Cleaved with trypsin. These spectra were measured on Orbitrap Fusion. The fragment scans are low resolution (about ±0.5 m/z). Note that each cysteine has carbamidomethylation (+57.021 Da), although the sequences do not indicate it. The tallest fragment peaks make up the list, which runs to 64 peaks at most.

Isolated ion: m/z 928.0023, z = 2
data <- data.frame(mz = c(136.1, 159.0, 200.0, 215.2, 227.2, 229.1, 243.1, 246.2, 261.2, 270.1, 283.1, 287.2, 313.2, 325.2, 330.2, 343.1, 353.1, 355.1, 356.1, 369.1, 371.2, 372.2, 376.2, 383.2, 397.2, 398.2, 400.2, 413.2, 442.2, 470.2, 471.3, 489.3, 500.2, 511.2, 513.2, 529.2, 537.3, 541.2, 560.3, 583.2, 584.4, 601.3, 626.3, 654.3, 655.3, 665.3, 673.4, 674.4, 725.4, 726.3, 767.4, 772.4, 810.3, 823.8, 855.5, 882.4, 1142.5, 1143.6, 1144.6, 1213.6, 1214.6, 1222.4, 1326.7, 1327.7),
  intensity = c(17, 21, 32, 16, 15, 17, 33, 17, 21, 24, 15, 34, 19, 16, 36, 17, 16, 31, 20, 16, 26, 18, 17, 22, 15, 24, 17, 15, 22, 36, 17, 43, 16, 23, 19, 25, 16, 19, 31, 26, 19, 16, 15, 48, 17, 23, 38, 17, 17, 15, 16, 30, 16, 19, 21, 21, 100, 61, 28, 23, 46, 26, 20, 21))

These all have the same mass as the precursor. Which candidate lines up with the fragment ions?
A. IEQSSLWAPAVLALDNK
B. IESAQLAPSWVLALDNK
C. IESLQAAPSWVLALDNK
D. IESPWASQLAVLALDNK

Candidate B. Match counts for b and y ions: 9 for A, 13 for B, 11 for C and 8 for D.

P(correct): 99%
Explained peaks:
  159.0 Imm-W
  215.2 a2
  243.1 b2
  261.2 y2
  330.2 b3
  376.2 y3
  383.2 b4-18
  489.3 y4
  511.2 b5-18
  529.2 b5
  560.3 y5
  673.4 y6
  674.4 y6 isotope
  772.4 y7
  810.3 b8
  1142.5 y10
  1143.6 y10 isotope
  1213.6 y11
  1326.7 y12